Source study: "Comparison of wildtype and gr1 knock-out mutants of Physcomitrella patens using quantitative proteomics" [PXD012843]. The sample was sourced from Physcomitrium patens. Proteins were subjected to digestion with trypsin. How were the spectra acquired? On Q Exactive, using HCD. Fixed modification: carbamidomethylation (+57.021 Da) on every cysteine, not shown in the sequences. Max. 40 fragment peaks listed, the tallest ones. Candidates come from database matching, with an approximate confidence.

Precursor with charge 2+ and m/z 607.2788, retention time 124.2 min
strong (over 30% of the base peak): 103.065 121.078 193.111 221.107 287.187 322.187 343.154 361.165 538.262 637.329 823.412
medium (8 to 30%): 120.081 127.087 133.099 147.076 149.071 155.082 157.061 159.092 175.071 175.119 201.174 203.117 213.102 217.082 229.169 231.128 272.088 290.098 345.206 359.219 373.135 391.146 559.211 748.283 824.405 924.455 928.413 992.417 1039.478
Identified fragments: 637.329 -> y5+, 538.262 -> y4+, 823.412 -> y6+, 322.187 -> y2+, 175.071 -> b2+, 272.088 -> b3-H2O+, 159.092 -> imm W, 120.081 -> imm F, 147.076 -> a2+, 924.455 -> y7+, 1039.478 -> y8+, 157.061 -> b2-H2O+, 217.082 -> int DT, 290.098 -> b3+, 175.119 -> y1+, 559.211 -> b5-H2O+, 373.135 -> b4-H2O+, 391.146 -> b4+
Peptide call: SSDTWVSEFR (99%)
Formula: C53H76N14O19
Monoisotopic mass: 1212.5411 Da
Matched intensity: 46%
Bond coverage: 7 of 9
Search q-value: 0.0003
Neutral mass: 1212.543 Da